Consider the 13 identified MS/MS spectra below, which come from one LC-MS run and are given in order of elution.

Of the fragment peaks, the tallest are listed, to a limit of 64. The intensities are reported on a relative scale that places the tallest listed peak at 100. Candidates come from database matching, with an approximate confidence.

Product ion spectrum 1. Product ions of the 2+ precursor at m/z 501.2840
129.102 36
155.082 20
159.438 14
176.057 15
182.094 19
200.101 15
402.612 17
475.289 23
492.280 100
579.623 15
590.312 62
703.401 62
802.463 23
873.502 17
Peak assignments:
475.289,y4+
590.312,y5+ +D
703.401,y6+ +I
802.463,y7+ +V
873.502,y8+ +A
200.101,b2+ +QA
129.102,y1-H2O+
182.094,b2-H2O+
492.280,parent-H2O++
Interpretation: QAVIDEAKK 99%
Monoisotopic mass: 1000.5553 Da; Precursor mass error: -1.9 ppm; Bond coverage: 5 of 8; Order not fixed by the main ion series: E6-K9

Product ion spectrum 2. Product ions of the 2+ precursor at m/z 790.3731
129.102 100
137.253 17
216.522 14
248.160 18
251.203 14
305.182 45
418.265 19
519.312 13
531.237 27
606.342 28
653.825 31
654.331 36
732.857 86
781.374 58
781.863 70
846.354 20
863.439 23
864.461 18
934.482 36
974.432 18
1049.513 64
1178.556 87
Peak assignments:
248.160,y2+ +TK
305.182,y3+ +G
418.265,y4+ +L
519.312,y5+ +T
606.342,y6+ +S
863.439,y8+ +EQ
934.482,y9+ +A
1049.513,y10+ +D
1178.556,y11+ +E
653.825,y12++ +K
732.857,y14++ +GT
531.237,b5+
846.354,b8+ +DAE
129.102,y1-H2O+
781.374,parent-H2O++
781.863,parent-NH3++
654.331,y12++ isotope
Interpretation: DGTKEDAEQSTLGTK 99%
Monoisotopic mass: 1578.7373 Da; Precursor mass error: -3.6 ppm; Bond coverage: 12 of 14; Order not fixed by the main ion series: G2-T3, T14-K15

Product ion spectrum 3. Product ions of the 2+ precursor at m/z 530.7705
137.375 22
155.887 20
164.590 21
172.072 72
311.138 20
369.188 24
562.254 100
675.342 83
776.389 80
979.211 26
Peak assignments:
562.254,y5+
675.342,y6+ +I
776.389,y7+ +T
172.072,b2+ +GN
Interpretation: GNLTIGNESR 90%
Monoisotopic mass: 1059.5309 Da; Precursor mass error: -4.2 ppm; Bond coverage: 4 of 9; Order not fixed by the main ion series: G1-N2, G6-R10

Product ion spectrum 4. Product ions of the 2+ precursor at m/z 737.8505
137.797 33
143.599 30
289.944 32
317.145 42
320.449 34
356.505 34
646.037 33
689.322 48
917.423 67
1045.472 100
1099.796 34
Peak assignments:
689.322,y6+
917.423,y9+ +GGN
1045.472,y11+ +GA
317.145,b4+
Interpretation: TTGGLGAGGNPEMGQK 90%
Monoisotopic mass: 1473.6882 Da; Precursor mass error: -1.2 ppm; Bond coverage: 4 of 15; Order not fixed by the main ion series: T1-G4, G6-A7, G8-N10, P11-K16

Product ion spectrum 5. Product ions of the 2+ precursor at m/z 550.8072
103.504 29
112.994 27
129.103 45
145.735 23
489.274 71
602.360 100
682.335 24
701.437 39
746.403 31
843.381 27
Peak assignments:
489.274,y5+
602.360,y6+ +I
701.437,y7+ +V
129.103,a2+
Interpretation: VGDQVIGSIGR 90%
Monoisotopic mass: 1099.5986 Da; Precursor mass error: +1.2 ppm; Bond coverage: 3 of 10; Order not fixed by the main ion series: V1-Q4, G7-R11

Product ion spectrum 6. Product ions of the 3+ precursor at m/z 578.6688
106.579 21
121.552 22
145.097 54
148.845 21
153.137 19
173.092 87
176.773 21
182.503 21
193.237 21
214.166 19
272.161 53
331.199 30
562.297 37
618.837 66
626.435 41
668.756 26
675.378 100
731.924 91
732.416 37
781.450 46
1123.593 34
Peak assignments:
331.199,y3+ +PSK
1123.593,y10+
562.297,y10++
618.837,y11++ +I
675.378,y12++ +I
731.924,y13++ +I
781.450,y14++ +V
173.092,b2+ +TA
272.161,b3+ +V
145.097,a2+
Interpretation: TAVIIISDHTRPVPSK 90%
Monoisotopic mass: 1732.9836 Da; Precursor mass error: +0.6 ppm; Bond coverage: 6 of 15; Order not fixed by the main ion series: T1-A2, S7-V13, P14-K16

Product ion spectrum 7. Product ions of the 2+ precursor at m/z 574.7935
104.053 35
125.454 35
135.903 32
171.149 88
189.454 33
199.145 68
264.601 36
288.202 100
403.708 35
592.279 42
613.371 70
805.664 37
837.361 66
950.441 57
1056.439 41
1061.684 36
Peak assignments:
592.279,y6+
837.361,y8+ +NM
950.441,y9+ +I
199.145,b2+ +VV
171.149,a2+
104.053,imm(M)
Interpretation: VVINMGLGDCK 90%
Monoisotopic mass: 1147.5730 Da; Precursor mass error: -0.4 ppm; Bond coverage: 3 of 10; Order not fixed by the main ion series: N4-M5, G6-K11

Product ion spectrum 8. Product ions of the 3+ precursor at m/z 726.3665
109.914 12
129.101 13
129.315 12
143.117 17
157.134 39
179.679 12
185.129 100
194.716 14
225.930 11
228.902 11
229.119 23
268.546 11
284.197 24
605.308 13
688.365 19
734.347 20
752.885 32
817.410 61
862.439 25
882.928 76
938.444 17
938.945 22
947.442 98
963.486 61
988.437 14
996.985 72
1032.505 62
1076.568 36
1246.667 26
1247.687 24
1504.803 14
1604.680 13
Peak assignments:
605.308,y5+
734.347,y6+ +E
862.439,y7+ +K
963.486,y8+ +T
1076.568,y9+ +I
1246.667,y11+ +GL
688.365,y12++ +E
752.885,y13++ +E
817.410,y14++ +E
882.928,y15++ +M
947.442,y16++ +E
996.985,y17++ +V
1032.505,y18++ +A
185.129,b2+ +IA
284.197,b3+ +V
988.437,b9+
938.444,y16-H2O++
938.945,y16-NH3++
157.134,a2+
229.119,int(VE)
Interpretation: IAVEMEEEGLITKEEAVMR 99%
Monoisotopic mass: 2176.0756 Da; Precursor mass error: +1.0 ppm; Bond coverage: 14 of 18; Order not fixed by the main ion series: E15-R19

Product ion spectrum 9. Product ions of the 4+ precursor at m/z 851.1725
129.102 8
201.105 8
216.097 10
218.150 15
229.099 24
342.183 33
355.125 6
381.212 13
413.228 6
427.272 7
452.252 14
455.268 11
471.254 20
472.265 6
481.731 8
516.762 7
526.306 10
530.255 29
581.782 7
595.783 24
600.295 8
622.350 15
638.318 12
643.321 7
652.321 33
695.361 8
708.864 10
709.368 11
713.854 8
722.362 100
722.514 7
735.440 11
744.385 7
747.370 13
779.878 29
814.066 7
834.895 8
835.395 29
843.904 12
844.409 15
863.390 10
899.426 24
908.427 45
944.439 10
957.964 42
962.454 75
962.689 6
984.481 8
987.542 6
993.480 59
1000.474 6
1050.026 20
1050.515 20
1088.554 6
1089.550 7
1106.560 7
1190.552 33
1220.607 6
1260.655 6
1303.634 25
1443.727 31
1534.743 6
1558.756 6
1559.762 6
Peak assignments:
218.150,y2+ +AK
381.212,y3+ +Y
452.252,y4+ +A
622.350,y6+ +GL
735.440,y7+ +I
987.542,y9+ +HD
1088.554,y10+ +T
1443.727,y14+
722.362,y14++
1558.756,y15+ +D
779.878,y15++
843.904,y16++ +Q
908.427,y17++ +E
957.964,y18++ +V
993.480,y19++ +A
1050.026,y20++ +I
1106.560,y21++ +L
1220.607,y23++ +PM
814.066,y23+++
216.097,b2+ +SQ
863.390,b8+
962.454,b9+ +V
481.731,b9++
530.255,b10++ +P
1190.552,b11+ +M
595.783,b11++
1303.634,b12+ +L
652.321,b12++
708.864,b13++ +I
744.385,b14++ +A
129.102,y1-H2O+
713.854,y14-NH3++
834.895,y16-H2O++
835.395,y16-NH3++
899.426,y17-H2O++
984.481,y19-H2O++
944.439,b9-H2O+
643.321,b12-H2O++
201.105,int(PM-CO)
229.099,int(PM)
342.183,int(PML)
455.268,int(PMLI)
526.306,int(PMLIA)
709.368,b13++ isotope
844.409,y16++ isotope
1089.550,y10+ isotope
1559.762,y15+ isotope
Interpretation: SQFEKGEGVPMLIAVEQDPSGNTHDIGLAYAK 99%
Monoisotopic mass: 3400.6609 Da; Precursor mass error: -0.0 ppm; Bond coverage: 19 of 31; Order not fixed by the main ion series: S1-Q2, F3-G8, P19-N22, H24-D25, G27-L28, A31-K32

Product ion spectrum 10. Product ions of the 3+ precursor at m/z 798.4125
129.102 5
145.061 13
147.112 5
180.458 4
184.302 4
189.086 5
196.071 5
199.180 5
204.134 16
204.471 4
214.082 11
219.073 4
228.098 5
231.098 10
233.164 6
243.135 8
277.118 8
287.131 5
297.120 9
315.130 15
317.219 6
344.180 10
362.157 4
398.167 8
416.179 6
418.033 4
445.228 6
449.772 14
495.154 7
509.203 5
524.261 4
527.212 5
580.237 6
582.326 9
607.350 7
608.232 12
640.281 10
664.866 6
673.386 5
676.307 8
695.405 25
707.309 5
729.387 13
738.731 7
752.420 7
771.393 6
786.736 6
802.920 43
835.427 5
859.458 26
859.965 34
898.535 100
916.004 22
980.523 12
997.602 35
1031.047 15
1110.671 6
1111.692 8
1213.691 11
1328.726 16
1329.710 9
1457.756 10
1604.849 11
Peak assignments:
147.112,y1+ +K
204.134,y2+ +G
317.219,y3+ +L
673.386,y6+ +ENL
898.535,y8+ +PK
449.772,y8++
997.602,y9+ +V
1110.671,y10+ +I
1213.691,y11+ +C
607.350,y11++
1328.726,y12+ +D
664.866,y12++
1457.756,y13+ +E
729.387,y13++
1604.849,y14+ +F
802.920,y14++
859.458,y15++ +I
916.004,y16++ +L
980.523,y17++ +E
1031.047,y18++ +T
145.061,b2+ +GS
676.307,b7+
129.102,y1-H2O+
214.082,b3-H2O+
315.130,b4-H2O+
416.179,b5-H2O+
771.393,b8-H2O+
189.086,int(ST)
231.098,int(TE)
243.135,int(EL)
277.118,int(FE)
344.180,int(TEL)
445.228,int(TTEL)
495.154,int(FEDC)
582.326,int(PKENL)
695.405,int(PKENLL)
859.965,y15++ isotope
Interpretation: GSSTTELIFEDCIVPKENLLGK 99%
Monoisotopic mass: 2392.2196 Da; Precursor mass error: -1.6 ppm; Bond coverage: 16 of 21; Order not fixed by the main ion series: G1-S2, S3-T4, P15-K16, E17-L19

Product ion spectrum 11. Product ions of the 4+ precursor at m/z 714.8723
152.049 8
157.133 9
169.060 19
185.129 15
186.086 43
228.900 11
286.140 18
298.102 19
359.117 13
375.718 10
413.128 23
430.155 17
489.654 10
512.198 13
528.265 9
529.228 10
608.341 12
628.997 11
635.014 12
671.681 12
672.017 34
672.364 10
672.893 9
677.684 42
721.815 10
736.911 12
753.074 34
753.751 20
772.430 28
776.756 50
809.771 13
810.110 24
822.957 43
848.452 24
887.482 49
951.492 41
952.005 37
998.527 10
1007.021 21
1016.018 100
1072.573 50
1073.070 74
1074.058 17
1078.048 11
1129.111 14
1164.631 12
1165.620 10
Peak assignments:
608.341,y11++
736.911,y13++ +EK
772.430,y14++ +A
822.957,y15++ +T
887.482,y16++ +E
951.492,y17++ +Q
1016.018,y18++ +E
677.684,y18+++
1072.573,y19++ +I
1129.111,y20++ +L
753.074,y20+++
1164.631,y21++ +A
776.756,y21+++
809.771,y22+++ +V
186.086,b2+ +AN
430.155,b4+ +ED
529.228,b5+ +V
1007.021,y18-H2O++
169.060,b2-NH3+
298.102,b3-NH3+
413.128,b4-NH3+
512.198,b5-NH3+
157.133,int(AL-CO)
185.129,int(AL)
286.140,int(DVA)
359.117,int(NED)
810.110,y22+++ isotope
1073.070,y19++ isotope
Interpretation: ANEDVALIEQETAEKVQSSVAAIERR 90%
Monoisotopic mass: 2855.4625 Da; Precursor mass error: -0.8 ppm; Bond coverage: 12 of 25; Order not fixed by the main ion series: A1-N2, E3-D4, E14-K15, V16-R26

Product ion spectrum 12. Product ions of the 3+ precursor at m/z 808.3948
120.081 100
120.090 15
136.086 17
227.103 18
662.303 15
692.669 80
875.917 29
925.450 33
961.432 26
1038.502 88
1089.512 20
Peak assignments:
961.432,y8+
1089.512,y9+ +K
662.303,y11++ +YA
875.917,y15++
925.450,y16++ +V
1038.502,y18++ +PE
692.669,y18+++
227.103,int(PE)
120.081,imm(F)
Interpretation: LSFPEVADQLYAKAQEEAEER 90%
Monoisotopic mass: 2422.1652 Da; Precursor mass error: -1.1 ppm; Bond coverage: 6 of 20; Order not fixed by the main ion series: L1-F3, P4-E5, A7-L10, Y11-A12, A14-R21

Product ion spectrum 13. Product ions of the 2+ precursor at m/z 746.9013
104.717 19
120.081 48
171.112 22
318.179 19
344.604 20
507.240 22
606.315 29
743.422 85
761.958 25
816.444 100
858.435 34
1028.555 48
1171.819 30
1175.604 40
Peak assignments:
743.422,y6+
858.435,y7+ +D
1028.555,y9+ +GL
1175.604,y10+ +F
171.112,b2+ +VA
318.179,b3+ +F
120.081,imm(F)
Interpretation: VAFFGLDPNLMIR 90%
Monoisotopic mass: 1491.7908 Da; Precursor mass error: -1.8 ppm; Bond coverage: 5 of 12; Order not fixed by the main ion series: V1-A2, G5-L6, P8-R13

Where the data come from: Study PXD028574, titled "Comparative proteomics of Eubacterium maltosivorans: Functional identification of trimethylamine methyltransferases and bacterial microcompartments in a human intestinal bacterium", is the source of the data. The specimen is from Eubacterium maltosivorans. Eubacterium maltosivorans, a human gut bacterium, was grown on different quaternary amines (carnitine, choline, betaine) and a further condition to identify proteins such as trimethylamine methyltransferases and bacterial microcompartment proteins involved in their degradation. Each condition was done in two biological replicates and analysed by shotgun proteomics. Sample conditions: material: cells; medium: basal medium with 2.5 g/L peptone and 2.5 g/L yeast extract; treatment: betaine; dose: 20 mM; time: late exponential phase. Protein cleavage by trypsin. Acquired on Orbitrap Exploris 480 with HCD.